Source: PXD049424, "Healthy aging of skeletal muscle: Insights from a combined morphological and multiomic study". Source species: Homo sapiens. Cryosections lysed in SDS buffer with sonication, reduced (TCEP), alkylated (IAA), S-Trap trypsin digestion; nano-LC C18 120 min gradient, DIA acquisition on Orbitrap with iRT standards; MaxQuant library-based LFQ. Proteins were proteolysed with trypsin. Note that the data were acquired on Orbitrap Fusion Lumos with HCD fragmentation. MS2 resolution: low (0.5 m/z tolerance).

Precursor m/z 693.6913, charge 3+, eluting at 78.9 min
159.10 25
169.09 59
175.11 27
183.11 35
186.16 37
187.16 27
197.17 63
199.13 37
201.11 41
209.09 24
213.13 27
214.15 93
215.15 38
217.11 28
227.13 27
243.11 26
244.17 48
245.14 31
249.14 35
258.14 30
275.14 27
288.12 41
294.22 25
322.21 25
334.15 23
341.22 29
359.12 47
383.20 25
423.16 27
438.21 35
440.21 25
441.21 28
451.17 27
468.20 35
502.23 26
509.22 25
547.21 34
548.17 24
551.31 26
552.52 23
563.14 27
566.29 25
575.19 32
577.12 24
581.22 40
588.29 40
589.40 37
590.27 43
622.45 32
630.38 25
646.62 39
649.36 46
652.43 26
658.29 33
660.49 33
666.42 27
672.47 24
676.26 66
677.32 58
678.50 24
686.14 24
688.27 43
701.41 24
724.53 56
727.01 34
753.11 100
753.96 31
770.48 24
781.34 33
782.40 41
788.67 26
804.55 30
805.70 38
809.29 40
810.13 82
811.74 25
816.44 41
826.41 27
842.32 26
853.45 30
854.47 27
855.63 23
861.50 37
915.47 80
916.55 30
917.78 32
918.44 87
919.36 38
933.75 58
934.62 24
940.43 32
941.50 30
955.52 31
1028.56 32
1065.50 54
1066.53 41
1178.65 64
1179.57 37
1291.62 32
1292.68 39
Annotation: 275.14 (y2) | 438.21 (y3) | 551.31 (y4) | 652.43 (y5) | 781.34 (y6) | 918.44 (y7) | 1065.50 (y8) | 1178.65 (y9) | 1291.62 (y10) | 646.62 (y10^2+) | 724.53 (y12^2+) | 753.11 (y13^2+) | 809.29 (y14^2+) | 933.75 (y16^2+) | 214.15 (b2) | 575.19 (b5) | 451.17 (b9^2+) | 581.22 (b11^2+) | 294.22 (b3-NH3) | 770.48 (b8-H2O) | 186.16 (a2) | 590.27 (y9^2+ or y15^3+) | 919.36 (y7 iso1) | 1066.53 (y8 iso1) | 1179.57 (y9 iso1)
Putative peptide: VNPC(+47.98)IGGVILFHETLYQK (prob. 0.85); none of these (prob. 0.15)
Monoisotopic mass: 2078.0507 Da | Precursor error: +0.7 ppm | Explained intensity: 31% | Bond coverage: 13 of 17 | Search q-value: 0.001 | Organism: Homo sapiens | Neutral mass: 2078.052 Da | Order not shown by the fragments: V1-N2, P3-C4, G7-V8, Q17-K18